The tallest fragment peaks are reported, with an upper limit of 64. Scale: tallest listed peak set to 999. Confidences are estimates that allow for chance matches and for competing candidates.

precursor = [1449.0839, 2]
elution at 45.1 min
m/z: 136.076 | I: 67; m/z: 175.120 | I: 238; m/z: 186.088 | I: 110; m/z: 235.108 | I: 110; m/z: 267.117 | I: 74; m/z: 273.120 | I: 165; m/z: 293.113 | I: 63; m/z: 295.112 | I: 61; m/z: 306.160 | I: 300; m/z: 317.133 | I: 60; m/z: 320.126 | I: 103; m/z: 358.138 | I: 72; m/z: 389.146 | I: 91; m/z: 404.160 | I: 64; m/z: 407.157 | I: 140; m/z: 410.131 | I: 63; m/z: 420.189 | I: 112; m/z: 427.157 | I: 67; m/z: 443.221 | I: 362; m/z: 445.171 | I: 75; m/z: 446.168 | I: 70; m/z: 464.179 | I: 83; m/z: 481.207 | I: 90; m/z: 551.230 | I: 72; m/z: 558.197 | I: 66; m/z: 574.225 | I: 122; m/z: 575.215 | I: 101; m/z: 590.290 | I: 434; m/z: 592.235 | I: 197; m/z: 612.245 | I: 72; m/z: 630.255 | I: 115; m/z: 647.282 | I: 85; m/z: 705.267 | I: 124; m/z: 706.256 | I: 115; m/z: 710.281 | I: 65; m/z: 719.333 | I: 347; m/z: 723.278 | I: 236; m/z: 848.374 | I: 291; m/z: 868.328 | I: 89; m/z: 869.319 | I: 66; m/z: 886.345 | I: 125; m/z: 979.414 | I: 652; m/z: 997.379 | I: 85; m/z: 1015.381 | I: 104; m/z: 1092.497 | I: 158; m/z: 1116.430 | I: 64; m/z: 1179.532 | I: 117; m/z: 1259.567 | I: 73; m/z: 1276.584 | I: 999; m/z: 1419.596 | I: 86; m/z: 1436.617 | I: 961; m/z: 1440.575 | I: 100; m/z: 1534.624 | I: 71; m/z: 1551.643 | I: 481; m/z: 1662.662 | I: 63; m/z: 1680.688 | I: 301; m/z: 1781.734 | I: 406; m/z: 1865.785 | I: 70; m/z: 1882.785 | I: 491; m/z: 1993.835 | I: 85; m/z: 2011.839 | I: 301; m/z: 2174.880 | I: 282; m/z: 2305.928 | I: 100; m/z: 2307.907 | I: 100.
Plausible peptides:
1. GDFSGQMYETTEDC(cam)PSIMEQ(deam)FHMR 99%
Mods: carbamidomethylation on C14 and deamidation on Q20 | Formula: C121H177N31O44S4 | Intensity explained: 90% | Cleavages seen: 21 of 23 | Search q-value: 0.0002 | Protein match: Gamma-crystallin S (CRYGS, P22914) | Observed mass: 2896.153 Da | Residues the ladder does not order: G1-F3
Fragment assignments:
m/z: 136.076 | I: 67 = immonium Y; m/z: 175.120 | I: 238 = y1; m/z: 186.088 | I: 110 = internal GQ; m/z: 235.108 | I: 110 = internal FS; m/z: 267.117 | I: 74 = internal MY-CO; m/z: 273.120 | I: 165 = internal SGQ; m/z: 293.113 | I: 63 = internal YE; m/z: 295.112 | I: 61 = internal MY; m/z: 306.160 | I: 300 = y2; m/z: 317.133 | I: 60 = unassigned; m/z: 320.126 | I: 103 = b3; m/z: 358.138 | I: 72 = unassigned; m/z: 389.146 | I: 91 = b4-H2O; m/z: 404.160 | I: 64 = internal SGQM; m/z: 407.157 | I: 140 = b4; m/z: 410.131 | I: 63 = unassigned; m/z: 420.189 | I: 112 = internal FSGQ; m/z: 427.157 | I: 67 = unassigned; m/z: 443.221 | I: 362 = y3; m/z: 445.171 | I: 75 = unassigned; m/z: 446.168 | I: 70 = b5-H2O; m/z: 464.179 | I: 83 = b5; m/z: 481.207 | I: 90 = unassigned; m/z: 551.230 | I: 72 = unassigned; m/z: 558.197 | I: 66 = unassigned; m/z: 574.225 | I: 122 = b6-H2O; m/z: 575.215 | I: 101 = b6-NH3; m/z: 590.290 | I: 434 = y4; m/z: 592.235 | I: 197 = b6; m/z: 612.245 | I: 72 = unassigned; m/z: 630.255 | I: 115 = unassigned; m/z: 647.282 | I: 85 = unassigned; m/z: 705.267 | I: 124 = b7-H2O; m/z: 706.256 | I: 115 = b7-NH3; m/z: 710.281 | I: 65 = unassigned; m/z: 719.333 | I: 347 = y5; m/z: 723.278 | I: 236 = b7; m/z: 848.374 | I: 291 = y6; m/z: 868.328 | I: 89 = b8-H2O; m/z: 869.319 | I: 66 = b8-NH3; m/z: 886.345 | I: 125 = b8; m/z: 979.414 | I: 652 = y7; m/z: 997.379 | I: 85 = b9-H2O; m/z: 1015.381 | I: 104 = b9; m/z: 1092.497 | I: 158 = y8; m/z: 1116.430 | I: 64 = b10; m/z: 1179.532 | I: 117 = y9; m/z: 1259.567 | I: 73 = y10-NH3; m/z: 1276.584 | I: 999 = y10; m/z: 1419.596 | I: 86 = y11-NH3; m/z: 1436.617 | I: 961 = y11; m/z: 1440.575 | I: 100 = parent-NH3(2+); m/z: 1534.624 | I: 71 = y12-NH3; m/z: 1551.643 | I: 481 = y12; m/z: 1662.662 | I: 63 = y13-H2O; m/z: 1680.688 | I: 301 = y13; m/z: 1781.734 | I: 406 = y14; m/z: 1865.785 | I: 70 = unassigned; m/z: 1882.785 | I: 491 = y15; m/z: 1993.835 | I: 85 = unassigned; m/z: 2011.839 | I: 301 = y16; m/z: 2174.880 | I: 282 = y17; m/z: 2305.928 | I: 100 = y18; m/z: 2307.907 | I: 100 = unassigned.

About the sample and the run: Material from Homo sapiens was analysed. Experimental condition: material: lens fiber cells; extract: urea-insoluble fraction; lens region: inner nucleus. The enzyme used for digestion was trypsin. The instrument was Q Exactive, and the fragmentation method was HCD.